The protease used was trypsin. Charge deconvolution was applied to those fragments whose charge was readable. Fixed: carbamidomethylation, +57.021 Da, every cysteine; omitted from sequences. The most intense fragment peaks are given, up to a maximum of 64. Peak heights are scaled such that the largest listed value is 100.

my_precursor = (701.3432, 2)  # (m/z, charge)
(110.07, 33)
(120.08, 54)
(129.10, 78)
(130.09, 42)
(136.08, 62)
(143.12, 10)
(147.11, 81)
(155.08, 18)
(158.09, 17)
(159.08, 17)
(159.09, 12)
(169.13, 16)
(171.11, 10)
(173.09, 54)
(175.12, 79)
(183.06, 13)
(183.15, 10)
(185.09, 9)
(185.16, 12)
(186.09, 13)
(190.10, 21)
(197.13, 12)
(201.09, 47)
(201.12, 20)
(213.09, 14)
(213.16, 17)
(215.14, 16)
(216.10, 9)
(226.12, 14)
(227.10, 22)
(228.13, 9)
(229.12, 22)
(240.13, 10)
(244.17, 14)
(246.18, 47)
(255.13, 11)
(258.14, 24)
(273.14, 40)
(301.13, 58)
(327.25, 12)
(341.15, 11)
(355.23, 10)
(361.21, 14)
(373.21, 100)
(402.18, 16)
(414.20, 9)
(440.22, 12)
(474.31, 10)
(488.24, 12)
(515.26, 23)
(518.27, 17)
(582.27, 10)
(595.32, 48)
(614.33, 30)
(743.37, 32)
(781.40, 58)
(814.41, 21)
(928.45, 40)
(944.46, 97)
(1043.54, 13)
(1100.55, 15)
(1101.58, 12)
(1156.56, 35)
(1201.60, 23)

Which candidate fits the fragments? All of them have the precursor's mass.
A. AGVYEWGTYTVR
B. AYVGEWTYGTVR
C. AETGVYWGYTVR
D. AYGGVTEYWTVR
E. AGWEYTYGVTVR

C, i.e. AETGVYWGYTVR. Matched b and y ions per candidate: 2 for A, 2 for B, 8 for C, 1 for D and 2 for E.

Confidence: 99%
Peak assignments:
y7: 944.46
y1: 175.12
Imm-Y: 136.08
y6: 781.40
a2: 173.09
y5: 595.32
b2: 201.09
internal TGV: 258.14
y10: 1201.60
y1-NH3: 158.09
y9: 1100.55
y8: 1043.54
b5-H2O: 440.22
Imm-W: 159.09
b4-H2O: 341.15
internal TGV-H2O: 240.13